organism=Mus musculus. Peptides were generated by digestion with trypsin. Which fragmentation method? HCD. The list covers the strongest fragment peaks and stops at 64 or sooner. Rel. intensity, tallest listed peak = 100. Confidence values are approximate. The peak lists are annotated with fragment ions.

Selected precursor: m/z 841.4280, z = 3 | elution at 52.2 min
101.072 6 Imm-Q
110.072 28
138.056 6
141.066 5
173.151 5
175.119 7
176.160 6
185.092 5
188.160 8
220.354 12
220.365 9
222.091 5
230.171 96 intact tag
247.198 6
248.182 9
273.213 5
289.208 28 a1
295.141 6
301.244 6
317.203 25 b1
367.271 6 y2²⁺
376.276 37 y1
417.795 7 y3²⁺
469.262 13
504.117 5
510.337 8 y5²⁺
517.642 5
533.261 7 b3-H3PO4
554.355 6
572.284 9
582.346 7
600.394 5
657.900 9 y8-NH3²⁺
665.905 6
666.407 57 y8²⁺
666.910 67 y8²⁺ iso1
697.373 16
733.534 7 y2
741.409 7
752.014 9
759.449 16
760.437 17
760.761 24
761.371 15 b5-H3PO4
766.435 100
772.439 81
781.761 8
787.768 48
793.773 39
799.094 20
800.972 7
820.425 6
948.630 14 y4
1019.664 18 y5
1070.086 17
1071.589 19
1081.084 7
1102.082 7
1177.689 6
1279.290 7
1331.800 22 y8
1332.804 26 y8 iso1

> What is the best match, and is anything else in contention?
(+229.16)-SM(+15.99)S(+79.97)LDM(+15.99)GQPSQANTK(+229.16)K(+229.16)
Confidence in the match: confident
Other candidates: n/a

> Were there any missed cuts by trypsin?
Missed cleavage count: 1; located after K15.

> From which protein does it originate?
Neurofibromin (Nf1, Q04690), residues 2523 to 2538.